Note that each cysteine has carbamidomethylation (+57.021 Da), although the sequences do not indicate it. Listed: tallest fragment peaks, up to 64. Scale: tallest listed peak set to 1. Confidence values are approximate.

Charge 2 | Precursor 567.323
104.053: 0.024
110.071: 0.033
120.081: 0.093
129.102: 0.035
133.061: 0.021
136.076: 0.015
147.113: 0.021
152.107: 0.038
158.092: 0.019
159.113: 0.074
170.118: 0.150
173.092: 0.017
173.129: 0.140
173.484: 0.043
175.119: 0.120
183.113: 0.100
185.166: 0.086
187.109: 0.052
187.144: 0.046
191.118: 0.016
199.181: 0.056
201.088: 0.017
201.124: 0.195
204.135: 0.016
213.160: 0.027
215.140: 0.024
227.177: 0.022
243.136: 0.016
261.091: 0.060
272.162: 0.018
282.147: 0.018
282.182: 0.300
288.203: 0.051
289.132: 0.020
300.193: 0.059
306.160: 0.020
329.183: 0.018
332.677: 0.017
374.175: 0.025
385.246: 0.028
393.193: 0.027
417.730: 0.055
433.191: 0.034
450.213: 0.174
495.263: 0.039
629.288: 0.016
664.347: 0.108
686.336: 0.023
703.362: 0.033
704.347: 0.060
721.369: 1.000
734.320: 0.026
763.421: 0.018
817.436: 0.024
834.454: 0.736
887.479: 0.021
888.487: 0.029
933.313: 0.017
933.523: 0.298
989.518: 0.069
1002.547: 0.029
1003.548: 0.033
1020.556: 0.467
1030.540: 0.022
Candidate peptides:
* ISVLGK(hib)GSMR	probable, 90%
Modified residues: hydroxyisobutyrylation on K6
Theoretical neutral mass: 1132.6274 Da
Intensity explained: 79%
Bonds covered: 9 of 9
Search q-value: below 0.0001
From protein: KH domain-containing, RNA-binding, signal transduction-associated protein 1 (Khdrbs1, Q60749)
Protein's organism: Mus musculus
Fragment ions: {"imm M": 104.053, "y1-NH3+": 158.092, "int. SV-CO": 159.113, "a2+": 173.129, "y1+": 175.119, "b2-H2O+": 183.113, "int. VL-CO": 185.166, "int. SV": 187.109, "b2+": 201.124, "int. VL": 213.160, "int. GK(hib)": 272.162, "b3-H2O+": 282.182, "y2-NH3+": 289.132, "b3+": 300.193, "y2+": 306.160, "int. GK(hib)G": 329.183, "y5++": 332.677, "int. LGK(hib)": 385.246, "y3+": 393.193, "y7++": 417.730, "y4-NH3+": 433.191, "y4+": 450.213, "y5+": 664.347, "y6-H2O+": 703.362, "y6-NH3+": 704.347, "y6+": 721.369, "y7+": 834.454, "y8+": 933.523, "y9-H2O+": 1002.547, "y9-H2O+ 13C": 1003.548, "y9+": 1020.556}

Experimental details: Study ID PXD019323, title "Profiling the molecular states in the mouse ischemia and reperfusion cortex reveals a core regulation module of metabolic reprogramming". organism=Mus musculus. The proteins had been digested by trypsin. Fragment spectra were generated by HCD and measured on Q Exactive Plus.